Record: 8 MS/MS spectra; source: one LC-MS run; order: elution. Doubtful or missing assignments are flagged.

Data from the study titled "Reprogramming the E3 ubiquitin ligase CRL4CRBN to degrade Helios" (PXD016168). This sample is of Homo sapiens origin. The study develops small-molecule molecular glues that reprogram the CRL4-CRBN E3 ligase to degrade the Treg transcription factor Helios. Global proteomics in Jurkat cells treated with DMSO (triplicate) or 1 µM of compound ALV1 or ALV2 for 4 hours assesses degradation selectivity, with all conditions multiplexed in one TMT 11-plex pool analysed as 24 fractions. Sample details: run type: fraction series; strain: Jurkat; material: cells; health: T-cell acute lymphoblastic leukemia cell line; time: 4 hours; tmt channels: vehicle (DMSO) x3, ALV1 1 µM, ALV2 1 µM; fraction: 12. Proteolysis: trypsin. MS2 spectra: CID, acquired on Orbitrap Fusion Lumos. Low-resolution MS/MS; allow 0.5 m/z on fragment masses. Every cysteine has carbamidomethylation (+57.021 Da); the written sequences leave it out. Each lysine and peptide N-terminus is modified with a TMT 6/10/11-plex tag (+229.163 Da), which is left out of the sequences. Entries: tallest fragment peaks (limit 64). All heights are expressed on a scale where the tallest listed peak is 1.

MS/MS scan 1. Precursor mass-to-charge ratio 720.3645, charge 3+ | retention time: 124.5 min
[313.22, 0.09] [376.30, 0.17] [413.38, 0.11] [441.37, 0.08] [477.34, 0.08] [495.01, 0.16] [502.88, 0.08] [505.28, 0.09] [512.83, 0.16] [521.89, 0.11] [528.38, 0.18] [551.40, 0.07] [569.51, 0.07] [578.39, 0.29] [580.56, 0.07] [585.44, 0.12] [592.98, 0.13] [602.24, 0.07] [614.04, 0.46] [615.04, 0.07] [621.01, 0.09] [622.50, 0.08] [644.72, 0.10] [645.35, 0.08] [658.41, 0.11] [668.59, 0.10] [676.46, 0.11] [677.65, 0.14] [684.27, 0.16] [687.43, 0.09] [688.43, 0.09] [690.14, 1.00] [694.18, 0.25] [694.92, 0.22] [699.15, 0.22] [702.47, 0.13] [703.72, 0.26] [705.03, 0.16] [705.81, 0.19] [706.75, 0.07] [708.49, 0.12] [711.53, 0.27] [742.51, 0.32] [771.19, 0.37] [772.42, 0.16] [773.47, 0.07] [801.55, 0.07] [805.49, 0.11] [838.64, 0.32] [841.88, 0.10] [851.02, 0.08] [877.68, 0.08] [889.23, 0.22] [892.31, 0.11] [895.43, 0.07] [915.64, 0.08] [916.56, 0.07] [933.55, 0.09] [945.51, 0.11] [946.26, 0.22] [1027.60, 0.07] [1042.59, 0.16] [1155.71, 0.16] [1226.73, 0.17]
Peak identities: -
Proposed peptide: none found
Precursor neutral mass: 2158.072 Da

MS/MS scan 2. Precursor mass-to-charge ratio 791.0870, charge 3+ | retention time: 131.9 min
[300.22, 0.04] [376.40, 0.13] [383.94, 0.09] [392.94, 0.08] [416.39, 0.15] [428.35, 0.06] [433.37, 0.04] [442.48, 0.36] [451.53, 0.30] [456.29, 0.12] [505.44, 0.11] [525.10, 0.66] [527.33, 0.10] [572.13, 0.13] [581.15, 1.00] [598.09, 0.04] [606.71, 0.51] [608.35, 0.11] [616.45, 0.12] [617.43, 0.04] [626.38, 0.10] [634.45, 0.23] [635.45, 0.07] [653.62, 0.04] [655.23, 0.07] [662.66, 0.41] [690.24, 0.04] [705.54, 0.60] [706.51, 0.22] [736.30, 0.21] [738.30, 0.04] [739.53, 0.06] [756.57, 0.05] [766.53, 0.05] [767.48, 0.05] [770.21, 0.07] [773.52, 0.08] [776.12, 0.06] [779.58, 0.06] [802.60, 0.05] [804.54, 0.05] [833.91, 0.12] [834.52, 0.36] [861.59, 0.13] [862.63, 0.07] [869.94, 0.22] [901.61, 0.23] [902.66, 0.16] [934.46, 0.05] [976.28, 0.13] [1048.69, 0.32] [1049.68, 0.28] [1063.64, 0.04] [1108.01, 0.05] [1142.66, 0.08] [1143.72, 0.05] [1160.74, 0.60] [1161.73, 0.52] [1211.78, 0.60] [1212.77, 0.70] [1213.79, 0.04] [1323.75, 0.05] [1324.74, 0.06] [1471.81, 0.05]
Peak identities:
- y1, 376.40
- y2, 505.44
- y3, 634.45
- y4, 705.54
- y5, 804.54
- y6, 861.59
- y8, 1063.64
- y9, 1160.74
- y9^2, 581.15
- y10, 1323.75
- y10^2, 662.66
- y11^2, 736.30
- b2, 416.39
- b6, 802.60
- b7, 901.61
- b7^2, 451.53
- b8, 1048.69
- b8^2, 525.10
- b9, 1211.78
- b9^2, 606.71
- b10^2, 655.23
- b14^2, 833.91
- b15^2, 869.94
- y3-H2O, 616.45
- y9-H2O, 1142.66
- y9-H2O^2, 572.13
- y10-H2O^2, 653.62
- y3 13C, 635.45
- y4 13C, 706.51
- y6 13C, 862.63
- b7 13C, 902.66
- y9 13C, 1161.73
Proposed peptide: SVPTSTVFYPSDGVAT[+27.9949]EK
Chance of being right: 90%
Matched intensity: 70% | Bond coverage: 12 of 17 | Precursor neutral mass: 2370.239 Da | Residues the ladder does not order: S1-V2, P3-T6, S11-D12

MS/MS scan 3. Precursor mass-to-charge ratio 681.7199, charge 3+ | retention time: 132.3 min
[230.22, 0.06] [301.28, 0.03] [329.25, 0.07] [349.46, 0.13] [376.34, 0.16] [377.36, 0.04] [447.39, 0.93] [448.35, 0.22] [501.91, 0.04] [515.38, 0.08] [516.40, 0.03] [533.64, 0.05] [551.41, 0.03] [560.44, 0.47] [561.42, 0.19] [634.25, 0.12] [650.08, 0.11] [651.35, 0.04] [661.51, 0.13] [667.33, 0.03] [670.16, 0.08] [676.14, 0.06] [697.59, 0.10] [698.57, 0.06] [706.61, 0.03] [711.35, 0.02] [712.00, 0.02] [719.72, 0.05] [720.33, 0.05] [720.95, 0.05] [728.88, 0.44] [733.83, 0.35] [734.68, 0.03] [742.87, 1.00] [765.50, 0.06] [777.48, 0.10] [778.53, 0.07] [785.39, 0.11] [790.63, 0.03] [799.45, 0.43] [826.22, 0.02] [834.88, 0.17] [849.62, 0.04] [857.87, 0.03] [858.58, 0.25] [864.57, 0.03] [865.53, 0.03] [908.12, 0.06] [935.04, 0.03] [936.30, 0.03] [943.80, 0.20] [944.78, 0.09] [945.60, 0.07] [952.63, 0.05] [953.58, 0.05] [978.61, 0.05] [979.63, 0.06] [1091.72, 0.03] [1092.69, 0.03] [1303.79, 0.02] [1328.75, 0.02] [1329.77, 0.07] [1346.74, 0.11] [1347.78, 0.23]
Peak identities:
- y1, 376.34
- y2, 447.39
- y3, 560.44
- y4, 697.59
- y4^2, 349.46
- y7, 952.63
- y10^2, 634.25
- b1, 329.25
- b2, 515.38
- b4, 777.48
- b5, 864.57
- b6, 978.61
- b7, 1091.72
- b10, 1346.74
- b11^2, 742.87
- b13^2, 834.88
- y11-H2O, 1347.78
- b10-H2O, 1328.75
- a1, 301.28
- b11-H2O^2 or b11-NH3^2, 733.83
- y1 13C, 377.36
- y2 13C, 448.35
- b2 13C, 516.40
- y3 13C, 561.42
- y4 13C, 698.57
Proposed peptide: VWYVSNID[-18.0106]GTHIAK
Chance of being right: 50%
Alternatives: VWYVSNIDGT[-18.0106]HIAK (prob. 40%)
Positional isomers that this scan does not fully resolve.
Precursor neutral mass: 2042.138 Da

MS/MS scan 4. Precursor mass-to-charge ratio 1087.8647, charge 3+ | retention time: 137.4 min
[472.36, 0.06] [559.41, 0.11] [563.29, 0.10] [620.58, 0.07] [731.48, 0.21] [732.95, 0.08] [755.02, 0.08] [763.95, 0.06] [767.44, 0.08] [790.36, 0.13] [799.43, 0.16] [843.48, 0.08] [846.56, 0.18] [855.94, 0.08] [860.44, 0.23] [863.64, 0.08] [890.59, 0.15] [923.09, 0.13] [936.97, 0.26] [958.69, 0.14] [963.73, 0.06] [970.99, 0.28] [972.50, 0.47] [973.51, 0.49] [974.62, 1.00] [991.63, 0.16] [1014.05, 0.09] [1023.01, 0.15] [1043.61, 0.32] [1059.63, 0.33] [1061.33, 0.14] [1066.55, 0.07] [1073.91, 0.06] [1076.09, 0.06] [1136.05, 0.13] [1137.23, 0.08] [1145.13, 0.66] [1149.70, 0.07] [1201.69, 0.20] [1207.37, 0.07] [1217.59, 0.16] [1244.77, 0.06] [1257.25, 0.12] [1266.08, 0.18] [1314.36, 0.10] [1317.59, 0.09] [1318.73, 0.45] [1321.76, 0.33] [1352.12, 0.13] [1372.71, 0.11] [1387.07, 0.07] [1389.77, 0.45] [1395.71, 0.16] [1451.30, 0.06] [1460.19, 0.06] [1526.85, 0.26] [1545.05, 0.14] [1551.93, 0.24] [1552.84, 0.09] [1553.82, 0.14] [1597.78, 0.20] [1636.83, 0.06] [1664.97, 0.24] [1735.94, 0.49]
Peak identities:
- y5, 731.48
- y6, 860.44
- y7, 973.51
- y9, 1217.59
- y10, 1318.73
- y11, 1389.77
- y12, 1526.85
- y12^2, 763.95
- y13, 1597.78
- y13^2, 799.43
- y14^2, 855.94
- y16^2, 970.99
- y24^2, 1352.12
- y25^2, 1395.71
- y26^2, 1460.19
- b2, 472.36
- b3, 559.41
- b6, 890.59
- b7, 991.63
- b9, 1149.70
- b11, 1321.76
- b13, 1551.93
- b14, 1664.97
- b15, 1735.94
- b16^2, 936.97
- b17^2, 972.50
- b18^2, 1023.01
- b20^2, 1145.13
- b21^2, 1201.69
- b22^2, 1266.08
- y6-NH3, 843.48
- y11-NH3, 1372.71
- y26-H2O^2, 1451.30
- b13-H2O^2, 767.44
- b18-H2O^2, 1014.05
- b22-H2O^2, 1257.25
- y20^2 or b20-H2O^2, 1136.05
- b13 13C, 1552.84
Proposed peptide: LESPSFTGTGDTEIAHATEDLEN[-17.0265]NGSK
Chance of being right: 45%
Alternatives: LESPSFTGTGDTEIAHATEDLENN[-17.0265]GSK (prob. 30%)
Positional isomers that this scan does not fully resolve.
Precursor neutral mass: 3260.572 Da

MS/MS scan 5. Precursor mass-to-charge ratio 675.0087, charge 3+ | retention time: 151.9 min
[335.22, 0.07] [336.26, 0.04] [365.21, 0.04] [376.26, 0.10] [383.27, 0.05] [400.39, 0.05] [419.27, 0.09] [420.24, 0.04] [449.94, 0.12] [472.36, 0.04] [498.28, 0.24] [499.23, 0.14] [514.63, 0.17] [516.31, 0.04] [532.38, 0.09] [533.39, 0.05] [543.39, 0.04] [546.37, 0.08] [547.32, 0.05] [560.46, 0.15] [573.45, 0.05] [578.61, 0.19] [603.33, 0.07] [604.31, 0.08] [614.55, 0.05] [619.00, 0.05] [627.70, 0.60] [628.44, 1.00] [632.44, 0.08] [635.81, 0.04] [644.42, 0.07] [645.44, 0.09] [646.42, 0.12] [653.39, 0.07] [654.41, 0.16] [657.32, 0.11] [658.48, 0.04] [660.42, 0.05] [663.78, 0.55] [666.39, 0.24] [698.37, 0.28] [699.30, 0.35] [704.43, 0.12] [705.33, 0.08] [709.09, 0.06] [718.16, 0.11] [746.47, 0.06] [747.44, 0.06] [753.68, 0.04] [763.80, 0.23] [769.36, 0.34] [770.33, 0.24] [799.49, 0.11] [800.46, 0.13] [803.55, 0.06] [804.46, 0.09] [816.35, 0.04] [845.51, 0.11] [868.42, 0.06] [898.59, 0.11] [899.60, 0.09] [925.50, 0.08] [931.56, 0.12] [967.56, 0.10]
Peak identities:
- y2, 335.22
- y3, 498.28
- y5, 698.37
- y6, 769.36
- y7, 868.42
- b2, 472.36
- b3, 543.39
- b5, 799.49
- b6, 898.59
- b7^2, 514.63
- b8^2, 578.61
- b9^2, 627.70
- b10^2, 663.78
- b11^2, 699.30
- b12^2, 763.80
- b4-NH3 or b10-H2O^2, 654.41
Proposed peptide: ELAQQVQ[+0.9840]QVAAEYCR
Chance of being right: 40%
Alternatives: ELAQQ[+0.9840]VQQVAAEYCR (prob. 25%); ELAQQVQQ[+0.9840]VAAEYCR (prob. 20%); ELAQ[+0.9840]QVQQVAAEYCR (prob. 5%)
Positional isomers that this scan does not fully resolve.
Precursor neutral mass: 2022.004 Da

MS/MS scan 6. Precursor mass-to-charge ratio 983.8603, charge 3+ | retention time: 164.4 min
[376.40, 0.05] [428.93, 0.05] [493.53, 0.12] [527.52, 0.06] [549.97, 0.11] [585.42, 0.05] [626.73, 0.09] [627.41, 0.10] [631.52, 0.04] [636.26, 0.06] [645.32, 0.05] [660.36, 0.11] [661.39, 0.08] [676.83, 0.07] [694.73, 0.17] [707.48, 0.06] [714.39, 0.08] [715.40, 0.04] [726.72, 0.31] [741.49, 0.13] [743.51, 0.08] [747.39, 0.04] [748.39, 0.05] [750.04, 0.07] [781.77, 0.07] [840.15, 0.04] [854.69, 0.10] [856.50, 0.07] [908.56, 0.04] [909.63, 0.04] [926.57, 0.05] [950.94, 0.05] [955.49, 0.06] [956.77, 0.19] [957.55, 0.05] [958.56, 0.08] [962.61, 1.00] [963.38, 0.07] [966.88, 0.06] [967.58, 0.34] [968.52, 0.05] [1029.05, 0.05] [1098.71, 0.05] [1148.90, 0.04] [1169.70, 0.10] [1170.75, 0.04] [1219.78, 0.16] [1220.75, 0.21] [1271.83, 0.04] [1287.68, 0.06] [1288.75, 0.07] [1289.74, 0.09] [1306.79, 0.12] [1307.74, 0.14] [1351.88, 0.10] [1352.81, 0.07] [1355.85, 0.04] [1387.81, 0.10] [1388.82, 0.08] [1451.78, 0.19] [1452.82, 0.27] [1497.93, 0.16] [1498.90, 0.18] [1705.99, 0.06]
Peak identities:
- y1, 376.40
- y5, 908.56
- y9, 1355.85
- y10, 1452.82
- y10^2, 726.72
- y14^2, 926.57
- b5, 743.51
- b6, 856.50
- b7^2, 493.53
- b8, 1098.71
- b8^2, 549.97
- b9, 1169.70
- b12, 1497.93
- b21^2, 1287.68
- b7-H2O, 967.58
- b11-H2O, 1351.88
- b12 13C, 1498.90
Proposed peptide: LNATNIELATVQPGQN[+0.9840]FHM[+15.9949]FTK
Chance of being right: 35%
Alternatives: LNATNIELATVQ[+0.9840]PGQNFHM[+15.9949]FTK (prob. 20%); LNATNIELATVQPGQ[+0.9840]NFHM[+15.9949]FTK (prob. 10%)
Positional isomers that this scan does not fully resolve.
Precursor neutral mass: 2948.559 Da

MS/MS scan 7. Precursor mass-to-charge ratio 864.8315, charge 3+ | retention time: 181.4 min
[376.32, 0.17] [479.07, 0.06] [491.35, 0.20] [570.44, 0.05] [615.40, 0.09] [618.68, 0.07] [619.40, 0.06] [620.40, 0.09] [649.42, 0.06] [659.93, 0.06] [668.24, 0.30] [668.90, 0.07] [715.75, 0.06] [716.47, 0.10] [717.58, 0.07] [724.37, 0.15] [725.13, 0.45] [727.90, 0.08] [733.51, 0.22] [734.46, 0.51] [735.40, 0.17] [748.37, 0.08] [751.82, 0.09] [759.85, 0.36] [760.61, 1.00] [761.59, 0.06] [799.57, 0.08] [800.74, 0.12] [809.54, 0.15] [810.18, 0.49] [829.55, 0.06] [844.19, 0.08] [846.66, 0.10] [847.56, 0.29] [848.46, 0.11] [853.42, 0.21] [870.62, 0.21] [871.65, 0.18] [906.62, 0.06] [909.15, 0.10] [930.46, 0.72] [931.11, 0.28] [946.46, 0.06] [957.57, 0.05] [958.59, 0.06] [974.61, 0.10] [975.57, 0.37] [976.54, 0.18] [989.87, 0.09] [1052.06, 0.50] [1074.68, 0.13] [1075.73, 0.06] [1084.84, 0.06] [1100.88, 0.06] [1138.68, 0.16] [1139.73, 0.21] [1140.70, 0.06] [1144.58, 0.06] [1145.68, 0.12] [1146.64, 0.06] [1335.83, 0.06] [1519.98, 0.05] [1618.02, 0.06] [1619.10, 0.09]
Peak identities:
- y1, 376.32
- y2, 491.35
- y3, 619.40
- y4, 734.46
- y5, 847.56
- y6, 975.57
- y7, 1074.68
- y8, 1145.68
- y11^2, 727.90
- b4, 570.44
- b6, 799.57
- b7, 870.62
- b10, 1138.68
- b11^2, 618.68
- b12^2, 668.24
- b13^2, 724.37
- b14^2, 759.85
- b15, 1618.02
- b15^2, 809.54
- b17^2, 930.46
- b19^2, 1052.06
- y5-H2O, 829.55
- y6-H2O, 957.57
- y6-NH3, 958.59
- b15-H2O^2, 800.74
- y4 13C, 735.40
- y5 13C, 848.46
- y6 13C, 976.54
- y7 13C, 1075.73
- y8 13C, 1146.64
Proposed peptide: LGGLTQAPGNPVLAVQIN[+0.9840]QDK
Chance of being right: 55%
Alternatives: LGGLTQAPGNPVLAVQINQ[+0.9840]DK (prob. 35%); LGGLTQAPGNPVLAVQ[+0.9840]INQDK (prob. 5%)
Positional isomers that this scan does not fully resolve.
Precursor neutral mass: 2591.473 Da

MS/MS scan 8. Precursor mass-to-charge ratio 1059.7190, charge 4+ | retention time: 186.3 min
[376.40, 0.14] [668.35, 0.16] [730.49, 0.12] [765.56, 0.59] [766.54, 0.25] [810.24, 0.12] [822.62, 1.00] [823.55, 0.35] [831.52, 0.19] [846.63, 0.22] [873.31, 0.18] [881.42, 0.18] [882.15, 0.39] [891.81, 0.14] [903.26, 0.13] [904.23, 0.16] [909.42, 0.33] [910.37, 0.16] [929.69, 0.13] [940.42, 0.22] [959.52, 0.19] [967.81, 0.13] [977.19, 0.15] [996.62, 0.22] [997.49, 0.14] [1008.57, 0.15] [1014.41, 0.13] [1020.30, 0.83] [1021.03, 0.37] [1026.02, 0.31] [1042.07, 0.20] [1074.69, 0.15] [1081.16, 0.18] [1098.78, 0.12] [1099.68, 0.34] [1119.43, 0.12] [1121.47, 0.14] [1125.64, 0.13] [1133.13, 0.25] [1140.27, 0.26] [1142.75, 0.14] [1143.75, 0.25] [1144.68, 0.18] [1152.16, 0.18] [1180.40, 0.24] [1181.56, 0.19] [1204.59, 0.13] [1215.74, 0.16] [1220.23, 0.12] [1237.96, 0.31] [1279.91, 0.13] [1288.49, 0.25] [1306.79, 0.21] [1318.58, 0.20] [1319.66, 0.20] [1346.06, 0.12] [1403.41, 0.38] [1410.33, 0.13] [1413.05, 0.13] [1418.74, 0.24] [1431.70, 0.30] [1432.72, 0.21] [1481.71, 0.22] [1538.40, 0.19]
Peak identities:
- y1, 376.40
- y3, 668.35
- y4, 765.56
- y5, 822.62
- y6, 909.42
- y7, 996.62
- y8, 1143.75
- y14^2, 846.63
- y16^2, 977.19
- y20^2, 1237.96
- y21^2, 1288.49
- b7, 959.52
- b8, 1074.69
- b10, 1318.58
- b11, 1431.70
- b16^2, 1020.30
- b19^2, 1215.74
- y8-H2O, 1125.64
- b18-H2O^2, 1133.13
- y4 13C, 766.54
- y5 13C, 823.55
- y6 13C, 910.37
- y7 13C, 997.49
- y8 13C, 1144.68
- b10 13C, 1319.66
- b11 13C, 1432.72
Proposed peptide: NQAADDDDEDLNDTNYDEFNGYAGSLFSSGPYEK as its M+1 isotope
Chance of being right: 40%
Alternatives: NQAADDDDEDLNDTNYDEFN[+0.9840]GYAGSLFSSGPYEK (prob. 20%); NQAADDDDEDLNDTN[+0.9840]YDEFNGYAGSLFSSGPYEK (prob. 10%); NQAADDDDEDLN[+0.9840]DTNYDEFNGYAGSLFSSGPYEK (prob. 5%)
Precursor neutral mass: 4234.847 Da (M+1 peak)